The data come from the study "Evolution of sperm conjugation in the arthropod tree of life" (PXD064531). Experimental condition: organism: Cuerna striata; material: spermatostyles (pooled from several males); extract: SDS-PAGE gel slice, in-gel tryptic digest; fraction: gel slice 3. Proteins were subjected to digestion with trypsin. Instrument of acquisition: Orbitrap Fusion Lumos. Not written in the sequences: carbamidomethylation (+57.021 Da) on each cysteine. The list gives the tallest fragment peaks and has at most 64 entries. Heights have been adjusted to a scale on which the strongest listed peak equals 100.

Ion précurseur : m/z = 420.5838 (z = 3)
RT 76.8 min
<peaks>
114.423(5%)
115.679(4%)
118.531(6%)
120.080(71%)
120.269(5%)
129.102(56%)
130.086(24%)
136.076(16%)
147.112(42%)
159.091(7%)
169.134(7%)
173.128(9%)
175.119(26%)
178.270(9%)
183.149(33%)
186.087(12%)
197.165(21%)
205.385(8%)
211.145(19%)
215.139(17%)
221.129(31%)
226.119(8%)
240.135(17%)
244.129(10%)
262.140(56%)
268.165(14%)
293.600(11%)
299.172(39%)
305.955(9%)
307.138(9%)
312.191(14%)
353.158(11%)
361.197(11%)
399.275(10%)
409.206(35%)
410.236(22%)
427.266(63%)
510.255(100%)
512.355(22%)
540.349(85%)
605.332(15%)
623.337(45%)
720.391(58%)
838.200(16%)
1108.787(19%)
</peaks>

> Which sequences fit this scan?
KQGLLPLTFDK
How sure: 0.99
Lower-ranked matches: none

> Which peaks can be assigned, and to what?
{"y_4": 510.255, "b_5": 540.349, "b_2-H2O++": 120.080, "b_4": 427.266, "y_6": 720.391, "y_2": 262.140, "y_1-H2O": 129.102, "y_5": 623.337, "y_1": 147.112, "internal-QGL": 299.172, "y_3": 409.206, "internal-LP-CO": 183.149, "y_1-NH3": 130.086, "b_4-NH3": 410.236, "a_5": 512.355, "internal-LP": 211.145, "internal-LT": 215.139, "b_2-NH3": 240.135, "y_5-H2O": 605.332, "internal-PLT": 312.191, "internal-QG": 186.087, "y_2-H2O": 244.129}

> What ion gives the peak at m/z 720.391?
m/z 720.391: y_6, the last 6 residues (PLTFDK), charge 1+.

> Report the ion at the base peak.
m/z 510.255 is identified as y_4, representing the last 4 residues (TFDK), charge 1+.

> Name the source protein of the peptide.
aconitate hydratase (g.37025, A0A1B6G2I2, Cuerna arida), residues 474 to 484.

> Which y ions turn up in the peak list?
y1, y2, y3, y4, y5 and y6.